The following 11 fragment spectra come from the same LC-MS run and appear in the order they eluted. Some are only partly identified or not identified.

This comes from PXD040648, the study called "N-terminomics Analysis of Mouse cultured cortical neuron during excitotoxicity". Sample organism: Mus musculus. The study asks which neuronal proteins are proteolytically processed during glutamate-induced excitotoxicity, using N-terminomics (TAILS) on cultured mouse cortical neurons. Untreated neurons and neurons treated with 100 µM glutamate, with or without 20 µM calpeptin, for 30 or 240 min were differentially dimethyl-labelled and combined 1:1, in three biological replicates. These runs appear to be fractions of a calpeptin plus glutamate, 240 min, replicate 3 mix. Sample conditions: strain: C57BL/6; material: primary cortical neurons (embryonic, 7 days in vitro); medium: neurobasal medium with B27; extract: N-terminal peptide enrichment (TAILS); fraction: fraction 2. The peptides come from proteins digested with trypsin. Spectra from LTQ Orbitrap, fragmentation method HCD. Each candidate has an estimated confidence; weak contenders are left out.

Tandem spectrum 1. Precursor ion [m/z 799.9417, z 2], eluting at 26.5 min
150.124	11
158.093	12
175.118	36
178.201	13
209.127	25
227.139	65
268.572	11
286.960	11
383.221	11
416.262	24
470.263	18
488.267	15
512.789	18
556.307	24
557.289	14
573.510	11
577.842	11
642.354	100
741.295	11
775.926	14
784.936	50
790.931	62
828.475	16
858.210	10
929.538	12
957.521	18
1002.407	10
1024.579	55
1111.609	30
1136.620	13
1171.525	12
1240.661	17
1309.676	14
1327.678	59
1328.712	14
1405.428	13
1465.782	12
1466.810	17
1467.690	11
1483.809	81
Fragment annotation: [(175.118, "y1+ +R"), (416.262, "y3+ +QL"), (642.354, "y5+ +PE"), (1024.579, "y8+ +PK(me2)E"), (512.789, "y8++"), (1111.609, "y9+ +S"), (556.307, "y9++"), (1240.661, "y10+ +E"), (1327.678, "y11+ +S"), (1483.809, "y12+ +K(me2)"), (488.267, "b4+"), (828.475, "b7+ +SPK(me2)"), (957.521, "b8+ +E"), (158.093, "y1-NH3+"), (1309.676, "y11-H2O+"), (1465.782, "y12-H2O+"), (470.263, "b4-H2O+"), (557.289, "b5-H2O+"), (790.931, "precursor-H2O++")]
Putative peptide: (me2)-SK(me2)SESPK(me2)EPEQLR [0.90]
Molecular formula: C69H119N19O24 | Bond coverage: 9 of 12 | Protein match: Heterogeneous nuclear ribonucleoprotein A1 (Hnrnpa1, P49312) | Neutral mass: 1597.869 Da | Order not shown by the fragments: P6-K7, P9-E10, Q11-L12

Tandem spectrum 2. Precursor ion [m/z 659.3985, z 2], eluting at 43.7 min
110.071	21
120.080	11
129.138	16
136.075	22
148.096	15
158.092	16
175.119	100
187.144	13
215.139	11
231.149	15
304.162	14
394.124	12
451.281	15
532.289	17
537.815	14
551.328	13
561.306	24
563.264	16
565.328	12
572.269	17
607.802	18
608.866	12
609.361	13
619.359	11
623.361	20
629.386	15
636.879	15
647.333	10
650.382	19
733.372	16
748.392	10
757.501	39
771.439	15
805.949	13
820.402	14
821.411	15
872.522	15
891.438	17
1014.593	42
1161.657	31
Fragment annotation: [(175.119, "y1+ +R"), (304.162, "y2+ +E"), (757.501, "y6+"), (872.522, "y7+ +D"), (1014.593, "y9+ +AA"), (1161.657, "y10+ +F"), (561.306, "b5+"), (451.281, "b8++ +AIK(me2)"), (158.092, "y1-NH3+"), (129.138, "a1+"), (650.382, "precursor-H2O++"), (120.080, "F immonium")]
Putative peptide: (me2)-KFAADAIK(me2)LER [0.85]
Molecular formula: C61H104N16O16 | Bond coverage: 7 of 10 | Protein match: Transaldolase (Taldo1, Q93092) | Neutral mass: 1316.782 Da | Order not shown by the fragments: A6-K8

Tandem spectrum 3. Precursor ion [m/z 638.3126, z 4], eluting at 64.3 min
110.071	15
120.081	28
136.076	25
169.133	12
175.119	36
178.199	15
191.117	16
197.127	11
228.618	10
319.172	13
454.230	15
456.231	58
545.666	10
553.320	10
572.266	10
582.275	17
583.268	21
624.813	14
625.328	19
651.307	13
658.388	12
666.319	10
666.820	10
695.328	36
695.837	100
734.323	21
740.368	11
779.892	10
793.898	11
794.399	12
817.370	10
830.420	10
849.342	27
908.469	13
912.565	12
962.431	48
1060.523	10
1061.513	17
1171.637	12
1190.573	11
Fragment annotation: [(175.119, "y1+ +R"), (319.172, "y3+ +GS"), (456.231, "y4+ +H"), (228.618, "y4++"), (734.323, "y6+ +YD"), (849.342, "y7+ +D"), (962.431, "y8+ +L"), (110.071, "H immonium"), (120.081, "F immonium"), (136.076, "Y immonium")]
Putative peptide: (me2+4)-RDSFDDRGPSLNPVLDYDHGSR [0.40]
Neutral mass: 2549.221 Da

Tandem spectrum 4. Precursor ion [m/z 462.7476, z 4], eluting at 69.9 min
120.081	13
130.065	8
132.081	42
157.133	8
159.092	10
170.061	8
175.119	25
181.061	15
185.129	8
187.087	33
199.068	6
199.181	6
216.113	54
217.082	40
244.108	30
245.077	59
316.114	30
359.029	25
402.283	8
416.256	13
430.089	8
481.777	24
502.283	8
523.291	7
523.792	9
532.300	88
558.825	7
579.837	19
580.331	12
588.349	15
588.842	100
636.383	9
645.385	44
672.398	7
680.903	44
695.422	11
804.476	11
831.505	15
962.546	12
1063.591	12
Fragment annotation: [(175.119, "y1+ +R"), (402.283, "y3+ +K(me2)A"), (588.349, "y5+ +GE"), (831.505, "y7+ +SK(me2)"), (416.256, "y7++"), (962.546, "y8+ +M"), (481.777, "y8++"), (1063.591, "y9+ +T"), (532.300, "y9++"), (588.842, "y10++ +L"), (645.385, "y11++ +L"), (680.903, "y12++ +A"), (244.108, "b2+ +GW"), (523.291, "y9-H2O++"), (523.792, "y9-NH3++"), (579.837, "y10-H2O++"), (580.331, "y10-NH3++"), (636.383, "y11-H2O++"), (216.113, "a2+"), (157.133, "internal AL-CO"), (185.129, "internal AL"), (217.082, "internal DE-CO"), (245.077, "internal DE"), (316.114, "internal DEA"), (159.092, "W immonium")]
Putative peptide: GWDEALLTMSK(me2)GEK(me2)AR [0.85]
Molecular formula: C81H134N22O25S | Bond coverage: 10 of 15 | Protein match: Peptidyl-prolyl cis-trans isomerase FKBP3 (Fkbp3, Q62446) | Neutral mass: 1846.961 Da | Order not shown by the fragments: G1-W2, D3-E4, S10-K11, G12-E13, K14-A15

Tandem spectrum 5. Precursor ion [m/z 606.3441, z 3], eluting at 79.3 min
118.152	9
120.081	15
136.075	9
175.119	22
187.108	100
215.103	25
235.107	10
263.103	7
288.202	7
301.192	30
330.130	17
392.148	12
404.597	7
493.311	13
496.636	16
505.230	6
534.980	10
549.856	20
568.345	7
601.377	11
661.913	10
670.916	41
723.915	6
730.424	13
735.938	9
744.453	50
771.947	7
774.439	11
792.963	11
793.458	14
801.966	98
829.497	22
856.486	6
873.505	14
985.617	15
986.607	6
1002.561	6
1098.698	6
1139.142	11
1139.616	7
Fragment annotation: [(175.119, "y1+ +R"), (601.377, "y6+"), (301.192, "y6++"), (730.424, "y7+ +E"), (829.497, "y8+ +V"), (985.617, "y9+ +K(me2)"), (493.311, "y9++"), (1098.698, "y10+ +I"), (549.856, "y10++"), (670.916, "y12++ +EL"), (744.453, "y13++ +F"), (496.636, "y13+++"), (801.966, "y14++ +D"), (534.980, "y14+++"), (215.103, "b2+ +DV"), (330.130, "b3+ +D"), (661.913, "y12-H2O++"), (735.938, "y13-NH3++"), (792.963, "y14-H2O++"), (187.108, "a2+"), (235.107, "internal DF-CO"), (263.103, "internal DF"), (392.148, "internal DFE"), (505.230, "internal DFEL"), (120.081, "F immonium"), (793.458, "y14-H2O++ iso1")]
Putative peptide: DVDFELIK(me2)VEGK(me2)VGGR [0.90]
Molecular formula: C82H137N21O25 | Bond coverage: 9 of 15 | Protein match: T-complex protein 1 subunit epsilon (Cct5, P80316) | Neutral mass: 1816.010 Da | Order not shown by the fragments: D1-V2, E5-L6, G11-G15

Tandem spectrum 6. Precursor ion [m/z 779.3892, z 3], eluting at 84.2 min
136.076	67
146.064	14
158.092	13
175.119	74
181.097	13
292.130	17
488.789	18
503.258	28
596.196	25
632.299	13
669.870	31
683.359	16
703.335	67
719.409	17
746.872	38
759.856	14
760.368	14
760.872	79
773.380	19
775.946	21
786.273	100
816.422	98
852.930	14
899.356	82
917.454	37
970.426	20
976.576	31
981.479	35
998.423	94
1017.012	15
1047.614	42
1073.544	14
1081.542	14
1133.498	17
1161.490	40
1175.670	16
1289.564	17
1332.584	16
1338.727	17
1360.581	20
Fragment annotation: [(175.119, "y1+ +R"), (503.258, "y4+ +QAE"), (632.299, "y5+ +E"), (703.335, "y6+ +A"), (816.422, "y7+ +L"), (760.872, "b12++"), (852.930, "b14++ +LA"), (917.454, "b15++ +E"), (981.479, "b16++ +Q"), (1017.012, "b17++ +A"), (158.092, "y1-NH3+"), (773.380, "precursor-H2O+++"), (292.130, "internal YQ"), (136.076, "Y immonium")]
Putative peptide: (me2)-MDDREDLVYQAK(me2)LAEQAER [0.40]
Neutral mass: 2335.146 Da

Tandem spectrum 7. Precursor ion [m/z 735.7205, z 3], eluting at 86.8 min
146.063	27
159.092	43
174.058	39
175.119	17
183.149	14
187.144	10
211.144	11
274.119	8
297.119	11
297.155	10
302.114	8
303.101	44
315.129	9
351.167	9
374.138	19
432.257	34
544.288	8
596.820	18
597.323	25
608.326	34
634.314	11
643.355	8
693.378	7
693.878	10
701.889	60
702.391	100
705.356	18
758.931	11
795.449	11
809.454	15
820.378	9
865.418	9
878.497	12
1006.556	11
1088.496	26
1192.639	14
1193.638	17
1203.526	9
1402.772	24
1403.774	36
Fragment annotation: [(175.119, "y1+ +R"), (608.326, "y6+"), (878.497, "y8+ +NK(me2)"), (1006.556, "y9+ +Q"), (1192.639, "y10+ +W"), (596.820, "y10++"), (1402.772, "y12+ +PI"), (701.889, "y12++"), (693.378, "y12-NH3++"), (297.119, "internal EAN-H2O"), (315.129, "internal EAN"), (795.449, "internal PIWQNK(me2)"), (159.092, "W immonium"), (597.323, "y10++ iso1"), (693.878, "y12-NH3++ iso1"), (702.391, "y12++ iso1"), (1193.638, "y10+ iso1"), (1403.774, "y12+ iso1")]
Putative peptide: (me2)-M(ox)EANVTIPIWQNK(me2)PHGAAR [0.40]
Neutral mass: 2204.140 Da

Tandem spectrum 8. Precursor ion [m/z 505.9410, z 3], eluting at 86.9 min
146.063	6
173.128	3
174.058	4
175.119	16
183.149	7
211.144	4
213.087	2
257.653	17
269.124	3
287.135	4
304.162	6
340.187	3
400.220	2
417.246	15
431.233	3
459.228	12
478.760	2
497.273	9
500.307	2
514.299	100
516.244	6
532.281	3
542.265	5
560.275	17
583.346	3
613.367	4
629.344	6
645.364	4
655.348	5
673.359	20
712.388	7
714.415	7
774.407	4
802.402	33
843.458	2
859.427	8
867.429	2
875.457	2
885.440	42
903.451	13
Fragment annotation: [(175.119, "y1+ +R"), (304.162, "y2+ +E"), (417.246, "y3+ +L"), (514.299, "y4+ +P"), (257.653, "y4++"), (613.367, "y5+ +V"), (714.415, "y6+ +T"), (843.458, "y7+ +E"), (459.228, "b3+ +MEK(but)"), (560.275, "b4+ +T"), (673.359, "b5+ +L"), (802.402, "b6+ +E"), (903.451, "b7+ +T"), (287.135, "y2-NH3+"), (400.220, "y3-NH3+"), (497.273, "y4-NH3+"), (542.265, "b4-H2O+"), (655.348, "b5-H2O+"), (885.440, "b7-H2O+"), (431.233, "a3+"), (532.281, "a4+"), (645.364, "a5+"), (774.407, "a6+"), (875.457, "a7+"), (183.149, "internal PL-CO"), (211.144, "internal PL"), (340.187, "internal PLE")]
Putative peptide: MEK(but)TLETVPLER [0.80]
Neutral mass: 1514.801 Da

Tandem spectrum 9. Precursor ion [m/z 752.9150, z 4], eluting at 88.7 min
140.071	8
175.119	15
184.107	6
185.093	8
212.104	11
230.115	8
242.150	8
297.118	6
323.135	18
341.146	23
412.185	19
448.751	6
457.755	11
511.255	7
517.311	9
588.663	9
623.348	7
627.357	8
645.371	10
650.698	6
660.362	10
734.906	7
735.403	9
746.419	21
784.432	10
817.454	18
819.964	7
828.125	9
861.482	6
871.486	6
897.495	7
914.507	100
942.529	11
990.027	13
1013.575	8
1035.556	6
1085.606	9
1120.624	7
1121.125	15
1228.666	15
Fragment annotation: [(175.119, "y1+ +R"), (517.311, "y4+ +TLQ"), (645.371, "y5+ +Q"), (746.419, "y6+ +T"), (817.454, "y7+ +A"), (914.507, "y8+ +P"), (457.755, "y8++"), (1013.575, "y9+ +V"), (1228.666, "y11+ +SQ"), (942.529, "y16++"), (1035.556, "y18++ +AD"), (1120.624, "y20++ +AV"), (230.115, "b2+ +QT"), (623.348, "b17+++"), (627.357, "y5-H2O+"), (897.495, "y8-NH3+"), (448.751, "y8-H2O++"), (212.104, "b2-H2O+"), (341.146, "b3-NH3+"), (412.185, "b4-NH3+"), (511.255, "b5-NH3+"), (990.027, "b18-NH3++"), (242.150, "internal LQ"), (1121.125, "y20++ iso1")]
Putative peptide: QTQAVLQAVADK(me2)VK(me2)EDSQVPATQTLQR [0.85]
Molecular formula: C129H222N38O44 | Bond coverage: 13 of 26 | Protein match: A-kinase anchor protein 12 (Akap12, Q9WTQ5) | Neutral mass: 3007.631 Da | Order not shown by the fragments: Q1-T2, Q3-Q7, A8-V9, A10-D11, K12-D16, T24-Q26

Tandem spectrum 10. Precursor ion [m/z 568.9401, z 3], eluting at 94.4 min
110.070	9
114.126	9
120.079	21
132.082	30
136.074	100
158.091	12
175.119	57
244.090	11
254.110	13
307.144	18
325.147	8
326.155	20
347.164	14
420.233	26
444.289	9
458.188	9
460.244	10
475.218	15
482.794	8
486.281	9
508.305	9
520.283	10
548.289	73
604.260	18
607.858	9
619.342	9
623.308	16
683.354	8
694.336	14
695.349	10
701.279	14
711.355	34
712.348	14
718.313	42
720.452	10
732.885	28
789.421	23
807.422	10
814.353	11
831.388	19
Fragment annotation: [(175.119, "y1+ +R"), (347.164, "y3+ +GD"), (475.218, "y4+ +Q"), (604.260, "y5+ +E"), (718.313, "y6+ +N"), (831.388, "y7+ +L"), (307.144, "b2+ +(me2)-MF"), (420.233, "b3+ +L"), (548.289, "b4+ +Q"), (711.355, "b5+ +Y"), (158.091, "y1-NH3+"), (701.279, "y6-NH3+"), (814.353, "y7-NH3+"), (694.336, "b5-NH3+"), (132.082, "a1+"), (683.354, "a5+"), (244.090, "internal NE"), (120.079, "F immonium"), (136.074, "Y immonium")]
Putative peptide: (me2)-MFLQYYLNEQGDR [0.90]
Molecular formula: C77H113N19O23S | Bond coverage: 10 of 12 | Protein match: H/ACA ribonucleoprotein complex subunit 3 (Nop10, Q9CQS2) | Neutral mass: 1703.798 Da | Order not shown by the fragments: M1-F2, G11-D12

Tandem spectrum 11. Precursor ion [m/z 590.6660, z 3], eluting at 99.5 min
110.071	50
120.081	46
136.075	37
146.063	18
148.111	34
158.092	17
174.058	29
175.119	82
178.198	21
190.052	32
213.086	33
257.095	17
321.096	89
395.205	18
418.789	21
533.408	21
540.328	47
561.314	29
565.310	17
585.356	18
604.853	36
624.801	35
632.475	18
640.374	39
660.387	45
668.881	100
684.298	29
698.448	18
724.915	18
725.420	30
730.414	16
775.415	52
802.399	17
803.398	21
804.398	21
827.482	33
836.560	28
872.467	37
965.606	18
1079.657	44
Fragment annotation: [(175.119, "y1+ +R"), (561.314, "y4+ +LC(cam)L"), (660.387, "y5+ +V"), (775.415, "y6+ +D"), (872.467, "y7+ +P"), (585.356, "b5+"), (698.448, "b6+ +L"), (827.482, "b7+ +E"), (158.092, "y1-NH3+")]
Putative peptide: LDSK(me2)LLEAPDVLC(cam)LR [0.85]
Molecular formula: C78H136N20O24S | Bond coverage: 8 of 14 | Protein match: Ribosomal protein S6 kinase delta-1 (Rps6kc1, Q8BLK9) | Neutral mass: 1768.976 Da | Order not shown by the fragments: L1-L5, L12-L14